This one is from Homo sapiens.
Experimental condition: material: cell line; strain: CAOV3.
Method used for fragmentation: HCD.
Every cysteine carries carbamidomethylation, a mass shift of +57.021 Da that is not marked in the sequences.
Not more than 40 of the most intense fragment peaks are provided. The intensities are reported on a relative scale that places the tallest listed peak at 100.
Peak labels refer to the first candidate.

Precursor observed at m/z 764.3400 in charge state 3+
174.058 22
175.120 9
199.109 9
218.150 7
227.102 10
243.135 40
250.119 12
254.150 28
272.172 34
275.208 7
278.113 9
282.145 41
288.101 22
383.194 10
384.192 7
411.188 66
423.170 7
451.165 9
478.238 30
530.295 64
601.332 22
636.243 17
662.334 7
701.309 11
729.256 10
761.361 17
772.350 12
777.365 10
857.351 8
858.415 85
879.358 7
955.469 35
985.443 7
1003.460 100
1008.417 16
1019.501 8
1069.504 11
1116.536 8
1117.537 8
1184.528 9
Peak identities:
218.150  y2+
530.295  y6+
601.332  y7+
761.361  y8+
858.415  y9+
955.469  y10+
478.238  y10++
1069.504  y12+
1184.528  y13+
174.058  b1+
288.101  b2+
451.165  b3+
636.243  b5+
1008.417  b8+
423.170  a3+
250.119  internal NY-CO
278.113  internal NY
Top hit: (+42.01)-MNYNAKDEVDGGPPCAPGGTAK (99%)
Molecular formula: C95H147N27O35S2
Calculated mass: 2289.9994 Da
Precursor mass error: -0.6 ppm
Explained intensity: 46%
Backbone bonds with an ion: 13 of 21
Species: Homo sapiens
Measured neutral mass: 2289.998 Da
Order not fixed by the main ion series: N4-A5, K6-E8, P17-T20, A21-K22